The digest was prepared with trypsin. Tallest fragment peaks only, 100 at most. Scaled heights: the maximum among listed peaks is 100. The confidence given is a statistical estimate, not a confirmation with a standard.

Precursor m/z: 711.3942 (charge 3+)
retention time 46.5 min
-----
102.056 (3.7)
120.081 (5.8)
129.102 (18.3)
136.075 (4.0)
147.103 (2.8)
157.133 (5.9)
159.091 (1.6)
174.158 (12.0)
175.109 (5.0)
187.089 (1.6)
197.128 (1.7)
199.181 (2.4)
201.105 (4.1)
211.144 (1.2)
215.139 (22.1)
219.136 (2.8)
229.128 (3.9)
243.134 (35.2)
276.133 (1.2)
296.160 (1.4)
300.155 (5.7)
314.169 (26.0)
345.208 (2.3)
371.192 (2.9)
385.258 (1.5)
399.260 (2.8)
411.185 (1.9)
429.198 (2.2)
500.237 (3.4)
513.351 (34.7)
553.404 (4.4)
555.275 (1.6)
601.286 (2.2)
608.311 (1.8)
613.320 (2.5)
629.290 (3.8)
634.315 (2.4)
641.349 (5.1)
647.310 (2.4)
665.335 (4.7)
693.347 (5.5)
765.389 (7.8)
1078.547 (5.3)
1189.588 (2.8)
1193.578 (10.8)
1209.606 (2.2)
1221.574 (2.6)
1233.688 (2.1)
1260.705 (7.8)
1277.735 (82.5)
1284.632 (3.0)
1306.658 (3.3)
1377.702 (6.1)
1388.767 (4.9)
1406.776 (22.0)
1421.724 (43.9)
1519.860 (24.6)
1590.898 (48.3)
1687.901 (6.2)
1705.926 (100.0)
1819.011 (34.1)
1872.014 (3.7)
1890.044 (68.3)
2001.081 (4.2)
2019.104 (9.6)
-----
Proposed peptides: {"LEAIDAIEPPTRPTDKPLR": "secure"}
PTMs: none | Theoretical neutral mass: 2131.1637 Da | Precursor error: -1.4 ppm | Matched intensity: 72% | Bond coverage: 10 of 18 | Neutral mass: 2131.161 Da | Peptide ends: one end was not made by the enzyme
Peak labels: y3 = 385.258 | y4 = 513.351 | y11 = 1277.735 | y12 = 1406.776 | y13 = 1519.860 | y14 = 1590.898 | y15 = 1705.926 | y16 = 1819.011 | y17 = 1890.044 | y18 = 2019.104 | b2 = 243.134 | b3 = 314.169 | b6 = 613.320 | y11-NH3 = 1260.705 | y12-H2O = 1388.767 | y15-H2O = 1687.901 | y18-H2O = 2001.081 | b3-H2O = 296.160 | a2 = 215.139 | PL internal = 211.144 | AID internal = 300.155 | AIDA internal = 371.192 | EAID internal = 429.198 | Imm-E = 102.056